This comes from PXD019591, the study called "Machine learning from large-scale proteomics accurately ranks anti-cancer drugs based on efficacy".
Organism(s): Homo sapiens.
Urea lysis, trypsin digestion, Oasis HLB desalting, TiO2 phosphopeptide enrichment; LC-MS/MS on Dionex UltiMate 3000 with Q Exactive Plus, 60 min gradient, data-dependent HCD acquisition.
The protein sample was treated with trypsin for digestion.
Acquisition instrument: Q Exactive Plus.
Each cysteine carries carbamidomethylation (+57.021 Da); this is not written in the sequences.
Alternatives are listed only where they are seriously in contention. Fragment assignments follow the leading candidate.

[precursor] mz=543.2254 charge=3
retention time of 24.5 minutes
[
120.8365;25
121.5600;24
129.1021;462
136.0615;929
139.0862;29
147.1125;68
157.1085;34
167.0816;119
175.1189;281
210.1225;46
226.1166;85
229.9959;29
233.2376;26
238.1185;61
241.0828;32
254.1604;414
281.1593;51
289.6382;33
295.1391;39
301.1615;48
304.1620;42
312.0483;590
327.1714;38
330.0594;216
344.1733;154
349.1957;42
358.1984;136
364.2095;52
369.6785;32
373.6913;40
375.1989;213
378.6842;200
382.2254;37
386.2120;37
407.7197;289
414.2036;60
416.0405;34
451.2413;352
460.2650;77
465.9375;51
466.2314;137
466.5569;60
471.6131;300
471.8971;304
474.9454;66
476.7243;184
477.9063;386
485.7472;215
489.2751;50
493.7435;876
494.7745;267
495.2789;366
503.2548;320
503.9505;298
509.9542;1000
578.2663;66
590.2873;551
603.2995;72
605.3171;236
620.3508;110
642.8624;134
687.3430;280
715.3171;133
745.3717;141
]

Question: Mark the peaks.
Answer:
- 175.1189: y1 +R
- 304.1620: y2 +E
- 375.1989: y3 +A
- 503.2548: y4 +Q
- 590.2873: y5 +S
- 687.3430: y6 +P
- 344.1733: y6++
- 254.1604: b2 +RP
- 382.2254: b3 +Q
- 157.1085: y1-H2O
- 378.6842: y7-H3PO4++
- 414.2036: y8-H3PO4++
- 364.2095: b3-H2O
- 451.2413: b4-H3PO4
- 605.3171: b6-H3PO4
- 226.1166: internal PGA

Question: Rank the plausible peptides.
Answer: RPQS(ph)PGAS(ph)PSQAER - near certain, 99%

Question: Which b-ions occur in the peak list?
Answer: b2 and b3.

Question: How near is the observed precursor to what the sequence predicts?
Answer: The calculated m/z comes out at 543.2257, for an error of -0.5 ppm.